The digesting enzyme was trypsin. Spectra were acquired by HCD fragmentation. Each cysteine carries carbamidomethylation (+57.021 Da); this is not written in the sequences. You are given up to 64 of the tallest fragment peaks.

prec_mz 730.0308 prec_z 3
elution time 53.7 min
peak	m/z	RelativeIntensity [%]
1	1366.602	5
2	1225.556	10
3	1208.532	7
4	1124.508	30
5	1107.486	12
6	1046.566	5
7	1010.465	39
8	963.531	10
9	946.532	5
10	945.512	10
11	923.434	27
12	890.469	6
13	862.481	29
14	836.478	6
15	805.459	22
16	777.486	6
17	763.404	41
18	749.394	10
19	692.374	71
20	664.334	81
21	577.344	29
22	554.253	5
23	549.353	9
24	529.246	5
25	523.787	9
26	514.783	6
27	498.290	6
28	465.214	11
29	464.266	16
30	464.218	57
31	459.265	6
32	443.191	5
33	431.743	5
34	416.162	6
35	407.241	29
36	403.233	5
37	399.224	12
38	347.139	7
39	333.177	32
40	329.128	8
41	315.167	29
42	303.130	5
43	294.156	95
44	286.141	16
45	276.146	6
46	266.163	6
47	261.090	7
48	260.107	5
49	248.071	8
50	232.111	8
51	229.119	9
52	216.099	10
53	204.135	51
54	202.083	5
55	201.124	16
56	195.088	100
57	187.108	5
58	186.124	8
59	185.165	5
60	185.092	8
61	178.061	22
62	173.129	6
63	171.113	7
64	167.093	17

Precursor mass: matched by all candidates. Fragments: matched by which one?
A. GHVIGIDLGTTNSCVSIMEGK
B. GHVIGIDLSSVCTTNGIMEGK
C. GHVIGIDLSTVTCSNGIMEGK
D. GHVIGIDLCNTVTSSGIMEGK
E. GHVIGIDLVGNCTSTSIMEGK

GHVIGIDLGTTNSCVSIMEGK, candidate A.

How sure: high
Annotated peaks: {"167.093": "y3^2+", "171.113": "int IG", "173.129": "int SI-28", "186.124": "y2-18", "187.108": "y2-17", "195.088": "b2", "201.124": "int SI", "202.083": "int NS", "204.135": "y2", "216.099": "int TN", "229.119": "int ID", "232.111": "int CV-28", "248.071": "int SC", "260.107": "int CV", "261.090": "int ME", "266.163": "a3", "276.146": "b3-18", "286.141": "int GID", "294.156": "b3", "303.130": "int TNS", "315.167": "y3-18", "329.128": "int SCV-18", "333.177": "y3", "347.139": "int SCV", "399.224": "int IGID", "403.233": "b8^2+", "407.241": "b4", "431.743": "b9^2+", "464.218": "y4", "464.266": "b5", "523.787": "b11-18^2+", "549.353": "a6", "577.344": "b6", "664.334": "y6", "692.374": "b7", "763.404": "y7", "805.459": "b8", "862.481": "b9", "923.434": "y8", "945.512": "b10-18", "963.531": "b10", "1010.465": "y9", "1046.566": "b11-18", "1107.486": "y10-17", "1124.508": "y10", "1208.532": "y11-17", "1225.556": "y11", "1366.602": "y13-17"}